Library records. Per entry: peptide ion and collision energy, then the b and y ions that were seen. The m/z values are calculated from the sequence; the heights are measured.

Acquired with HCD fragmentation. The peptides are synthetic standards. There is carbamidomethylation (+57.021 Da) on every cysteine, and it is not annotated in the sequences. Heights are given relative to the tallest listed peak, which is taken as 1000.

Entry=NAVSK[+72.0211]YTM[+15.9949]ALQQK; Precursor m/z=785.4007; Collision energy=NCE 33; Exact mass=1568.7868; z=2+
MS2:
147.113 [176] <y1>
186.087 [1000] <b2>
275.171 [196] <y2>
285.156 [894] <b3>
368.187 [51] <b6^2>
372.188 [97] <b4>
403.230 [256] <y3>
516.314 [294] <y4>
572.304 [57] <b5>
587.351 [300] <y5>
599.810 [28] <y9^2>
692.861 [23] <y11^2>
728.379 [46] <y12^2>
734.387 [189] <y6>
835.434 [480] <y7>
998.498 [490] <y8>
1198.614 [146] <y9>
1285.646 [595] <y10>
1384.714 [74] <y11>
END

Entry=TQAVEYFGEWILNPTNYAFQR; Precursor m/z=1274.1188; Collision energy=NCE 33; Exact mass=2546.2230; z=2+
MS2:
175.119 [474] <y1>
230.114 [807] <b2>
301.151 [718] <b3>
303.178 [108] <y2>
400.219 [159] <b4>
450.246 [152] <y3>
521.283 [186] <y4>
529.262 [108] <b5>
684.346 [157] <y5>
692.325 [75] <b6>
996.490 [1000] <y8>
1110.533 [474] <y9>
1223.595 [336] <y20^2>
1223.617 [336] <y10>
1336.701 [239] <y11>
1522.780 [76] <y12>
END

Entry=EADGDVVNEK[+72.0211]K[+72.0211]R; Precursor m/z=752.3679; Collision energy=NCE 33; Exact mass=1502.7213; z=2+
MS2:
175.119 [300] <y1>
201.087 [83] <b2>
373.135 [21] <b4>
375.235 [126] <y2>
488.162 [84] <b5>
575.351 [211] <y3>
587.231 [31] <b6>
704.394 [202] <y4>
818.437 [1000] <y5>
917.505 [920] <y6>
929.385 [35] <b9>
1016.573 [311] <y7>
1131.600 [103] <y8>
1188.622 [188] <y9>
1303.649 [173] <y10>
END

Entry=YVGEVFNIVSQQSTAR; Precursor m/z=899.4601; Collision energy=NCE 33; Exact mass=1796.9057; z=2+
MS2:
175.119 [126] <y1>
246.156 [39] <y2>
263.139 [305] <b2>
320.160 [90] <b3>
347.204 [50] <y3>
434.236 [88] <y4>
449.203 [208] <b4>
548.271 [42] <b5>
562.294 [136] <y5>
690.353 [117] <y6>
777.385 [718] <y7>
876.453 [938] <y8>
922.467 [31] <b8>
989.537 [403] <y9>
1103.580 [593] <y10>
1250.649 [1000] <y11>
1349.717 [302] <y12>
1478.760 [57] <y13>
1535.781 [320] <y14>
END

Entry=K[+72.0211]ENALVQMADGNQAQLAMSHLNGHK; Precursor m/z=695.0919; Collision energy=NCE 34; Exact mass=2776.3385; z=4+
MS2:
147.113 [73] <y1>
284.172 [61] <y2>
314.669 [31] <b5^2>
330.166 [171] <b2>
341.193 [79] <y3>
364.203 [176] <b6^2>
428.232 [41] <b7^2>
444.209 [210] <b3>
455.236 [183] <y4>
497.748 [40] <y9^2>
515.246 [647] <b4>
554.290 [42] <y10^2>
568.320 [124] <y5>
618.319 [68] <y11^2>
628.330 [1000] <b5>
653.838 [91] <y12^2>
705.379 [129] <y6>
717.867 [35] <y13^2>
727.398 [262] <b6>
792.411 [302] <y7>
803.399 [207] <y15^2>
855.457 [253] <b7>
860.913 [175] <y16^2>
896.431 [235] <y17^2>
923.452 [333] <y8>
961.952 [136] <y18^2>
994.489 [475] <y9>
1107.573 [376] <y10>
1235.631 [143] <y11>
1306.668 [238] <y12>
END

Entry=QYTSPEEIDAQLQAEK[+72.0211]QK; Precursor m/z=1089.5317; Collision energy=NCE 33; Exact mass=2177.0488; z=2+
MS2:
147.113 [190] <y1>
275.171 [153] <y2>
292.129 [541] <b2>
393.177 [456] <b3>
475.287 [801] <y3>
604.330 [517] <y4>
675.367 [787] <y5>
803.426 [425] <y6>
849.931 [278] <y14^2>
916.510 [665] <y7>
1044.568 [280] <y8>
1115.605 [763] <y9>
1230.632 [1000] <y10>
1343.717 [628] <y11>
1472.759 [234] <y12>
1698.854 [580] <y14>
END

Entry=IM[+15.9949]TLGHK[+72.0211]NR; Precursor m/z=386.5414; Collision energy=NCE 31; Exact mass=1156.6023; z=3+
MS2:
175.119 [1000] <y1>
261.127 [155] <b2>
289.162 [161] <y2>
313.672 [160] <y4^2>
362.174 [79] <b3>
398.725 [311] <y6^2>
435.231 [56] <b7^2>
449.249 [399] <y7^2>
489.278 [259] <y3>
522.766 [700] <y8^2>
532.280 [108] <b5>
626.337 [158] <y4>
683.358 [724] <y5>
796.442 [192] <y6>
897.490 [51] <y7>
END

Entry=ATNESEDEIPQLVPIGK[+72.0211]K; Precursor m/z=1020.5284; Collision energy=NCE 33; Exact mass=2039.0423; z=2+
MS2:
147.113 [45] <y1>
173.092 [17] <b2>
287.135 [30] <b3>
347.229 [87] <y2>
404.250 [167] <y3>
416.178 [51] <b4>
503.210 [22] <b5>
517.334 [25] <y4>
614.387 [1000] <y5>
632.252 [25] <b6>
713.456 [94] <y6>
747.279 [28] <b7>
826.540 [41] <y7>
876.322 [55] <b8>
989.406 [24] <b9>
1051.651 [543] <y9>
1164.735 [64] <y10>
1293.778 [29] <y11>
1408.805 [32] <y12>
1537.847 [16] <y13>
END

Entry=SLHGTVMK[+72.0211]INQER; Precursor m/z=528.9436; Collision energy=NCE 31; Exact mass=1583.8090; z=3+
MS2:
175.119 [1000] <y1>
201.123 [423] <b2>
273.635 [14] <y4^2>
304.162 [140] <y2>
338.182 [100] <b3>
395.204 [161] <b4>
430.235 [60] <y6^2>
432.220 [200] <y3>
463.742 [9] <b8^2>
496.251 [280] <b5>
546.263 [799] <y4>
577.305 [267] <b10^2>
595.320 [210] <b6>
659.347 [860] <y5>
692.854 [18] <y11^2>
726.360 [184] <b7>
859.463 [118] <y6>
926.476 [169] <b8>
1039.560 [34] <b9>
END

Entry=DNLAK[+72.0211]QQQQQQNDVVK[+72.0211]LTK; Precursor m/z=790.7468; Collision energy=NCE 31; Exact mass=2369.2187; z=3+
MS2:
147.113 [508] <y1>
230.077 [1000] <b2>
248.160 [370] <y2>
343.161 [452] <b3>
361.245 [319] <y3>
380.252 [20] <y6^2>
414.198 [385] <b4>
558.817 [25] <y9^2>
561.361 [304] <y4>
614.314 [256] <b5>
622.846 [14] <y10^2>
660.429 [348] <y5>
759.497 [125] <y6>
870.432 [233] <b7>
874.524 [166] <y7>
905.440 [141] <b15^2>
979.021 [55] <y15^2>
988.567 [303] <y8>
998.490 [96] <b8>
1116.626 [138] <y9>
1244.684 [41] <y10>
1372.743 [23] <y11>
1500.802 [20] <y12>
END

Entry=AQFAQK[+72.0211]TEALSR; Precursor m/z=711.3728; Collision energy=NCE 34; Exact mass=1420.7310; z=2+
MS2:
175.119 [472] <y1>
200.103 [1000] <b2>
262.151 [250] <y2>
347.171 [433] <b3>
375.235 [129] <y3>
418.208 [60] <b4>
446.272 [238] <y4>
502.772 [100] <y8^2>
575.315 [205] <y5>
676.362 [502] <y6>
876.479 [614] <y7>
1004.537 [651] <y8>
1075.574 [782] <y9>
1222.643 [786] <y10>
END